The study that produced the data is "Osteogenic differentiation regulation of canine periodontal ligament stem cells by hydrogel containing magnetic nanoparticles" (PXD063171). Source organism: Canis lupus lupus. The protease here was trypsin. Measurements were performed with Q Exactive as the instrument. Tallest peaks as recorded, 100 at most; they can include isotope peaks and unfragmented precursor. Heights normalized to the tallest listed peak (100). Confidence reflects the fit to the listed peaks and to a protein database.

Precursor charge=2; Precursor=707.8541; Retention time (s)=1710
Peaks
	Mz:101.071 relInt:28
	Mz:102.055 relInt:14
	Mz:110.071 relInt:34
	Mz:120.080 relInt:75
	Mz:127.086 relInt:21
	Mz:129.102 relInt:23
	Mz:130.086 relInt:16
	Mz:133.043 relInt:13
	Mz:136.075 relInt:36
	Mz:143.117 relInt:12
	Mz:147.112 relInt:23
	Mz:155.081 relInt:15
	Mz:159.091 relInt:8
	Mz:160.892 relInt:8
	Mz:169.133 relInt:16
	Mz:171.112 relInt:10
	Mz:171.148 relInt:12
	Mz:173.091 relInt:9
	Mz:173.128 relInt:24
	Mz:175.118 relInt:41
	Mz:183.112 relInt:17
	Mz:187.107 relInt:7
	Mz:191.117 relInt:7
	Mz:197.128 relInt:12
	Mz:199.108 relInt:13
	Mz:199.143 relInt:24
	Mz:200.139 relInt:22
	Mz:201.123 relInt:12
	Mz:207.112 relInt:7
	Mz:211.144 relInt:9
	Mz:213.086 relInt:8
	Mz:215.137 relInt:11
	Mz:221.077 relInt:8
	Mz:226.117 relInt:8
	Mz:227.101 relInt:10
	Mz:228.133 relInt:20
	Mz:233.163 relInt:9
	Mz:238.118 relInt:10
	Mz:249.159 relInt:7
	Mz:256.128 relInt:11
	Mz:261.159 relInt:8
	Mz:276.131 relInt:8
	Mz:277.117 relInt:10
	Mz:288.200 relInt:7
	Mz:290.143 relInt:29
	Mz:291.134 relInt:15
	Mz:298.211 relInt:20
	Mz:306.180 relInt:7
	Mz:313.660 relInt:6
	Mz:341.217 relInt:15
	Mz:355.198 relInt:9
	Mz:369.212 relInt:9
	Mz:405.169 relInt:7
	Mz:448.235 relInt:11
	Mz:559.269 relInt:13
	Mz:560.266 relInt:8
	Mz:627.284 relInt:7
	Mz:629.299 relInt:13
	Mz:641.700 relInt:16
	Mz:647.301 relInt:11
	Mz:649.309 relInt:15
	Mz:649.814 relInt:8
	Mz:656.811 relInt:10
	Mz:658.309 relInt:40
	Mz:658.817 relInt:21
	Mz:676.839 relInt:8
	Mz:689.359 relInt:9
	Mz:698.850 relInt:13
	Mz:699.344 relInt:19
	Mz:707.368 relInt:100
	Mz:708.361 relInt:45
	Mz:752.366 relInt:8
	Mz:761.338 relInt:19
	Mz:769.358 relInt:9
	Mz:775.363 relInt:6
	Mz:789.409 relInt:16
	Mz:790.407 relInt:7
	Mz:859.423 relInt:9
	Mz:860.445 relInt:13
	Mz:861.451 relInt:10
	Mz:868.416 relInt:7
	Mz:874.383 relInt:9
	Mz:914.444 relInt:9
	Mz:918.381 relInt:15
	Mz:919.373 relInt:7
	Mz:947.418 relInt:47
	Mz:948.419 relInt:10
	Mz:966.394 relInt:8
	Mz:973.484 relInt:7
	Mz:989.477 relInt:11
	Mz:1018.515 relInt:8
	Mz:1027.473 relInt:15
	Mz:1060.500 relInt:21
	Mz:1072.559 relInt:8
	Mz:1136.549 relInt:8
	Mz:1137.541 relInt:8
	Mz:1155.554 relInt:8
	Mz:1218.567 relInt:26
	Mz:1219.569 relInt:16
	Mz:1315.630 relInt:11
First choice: VPGTIWNEIDDR
Assignment confidence: 99%
Chemical formula: C62H95N17O21
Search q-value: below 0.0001
Species: Canis lupus
Residues the ladder does not order: G3-T4, E8-I9
Peak identities: imm E 102.06, imm W 159.09, a2 169.13, y1 175.12, b2 197.13, internal PGT-H2O 238.12, internal PGT 256.13, y2 290.14, b4 355.20, internal PGTI 369.21, y3 405.17, y5-H2O 629.30, y5 647.30, y11-H2O++ 649.31, y11-H2O++ isotope 649.81, y11++ 658.31, p-H2O++ 698.85, p-NH3++ 699.34, y6 761.34, y7 947.42, y7 isotope 948.42, y8 1060.50, y10 1218.57, y10 isotope 1219.57, y11 1315.63